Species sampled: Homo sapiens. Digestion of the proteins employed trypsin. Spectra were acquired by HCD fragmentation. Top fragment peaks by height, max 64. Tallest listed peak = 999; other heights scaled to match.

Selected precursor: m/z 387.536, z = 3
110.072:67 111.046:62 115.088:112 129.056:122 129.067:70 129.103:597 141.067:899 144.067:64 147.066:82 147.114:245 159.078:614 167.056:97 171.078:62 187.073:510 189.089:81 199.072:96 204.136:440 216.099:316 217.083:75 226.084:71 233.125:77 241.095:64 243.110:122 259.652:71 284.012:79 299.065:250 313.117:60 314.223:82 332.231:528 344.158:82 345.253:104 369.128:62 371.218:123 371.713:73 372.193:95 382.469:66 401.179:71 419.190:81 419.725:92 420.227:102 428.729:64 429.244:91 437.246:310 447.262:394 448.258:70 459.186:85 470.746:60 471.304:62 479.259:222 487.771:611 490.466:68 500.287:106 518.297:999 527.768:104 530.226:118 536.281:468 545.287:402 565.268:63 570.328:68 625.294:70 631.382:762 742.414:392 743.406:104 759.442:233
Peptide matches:
- ADTNQLADKGK (very strong)
Chemical formula: C47H81N15O19; Calculated monoisotopic mass: 1159.5833 Da; Cleavages seen: 10 of 10; Source protein: Trans-Golgi network integral membrane protein 2 (TGOLN2, O43493); Taxon: Homo sapiens; Neutral mass: 1159.586 Da; Residues the ladder does not order: none
Annotation: 518.30 is y5 | 631.38 is y6 | 159.08 is a2 | 487.77 is y9^2+ | 129.10 is y1-18 | 332.23 is y3 | 187.07 is b2 | 536.28 is y10-18^2+ | 204.14 is y2 | 545.29 is y10^2+ | 447.26 is y4 | 742.41 is y7-17 | 216.10 is internal TN | 437.25 is y8^2+ | 147.11 is y1 | 759.44 is y7 | 479.26 is y9-17^2+ | 371.22 is y7-18^2+ | 243.11 is internal NQ | 530.23 is b5 | 500.29 is y5-18 | 199.07 is internal DT-18 | 372.19 is internal ADKG | 429.24 is y4-18 | 459.19 is internal DTNQ | 314.22 is y3-18 | 344.16 is internal TNQ | 189.09 is internal DT-28 | 217.08 is internal DT | 371.71 is y7-17^2+ | 259.65 is y5^2+ | 625.29 is b6-18 | 428.73 is y8-17^2+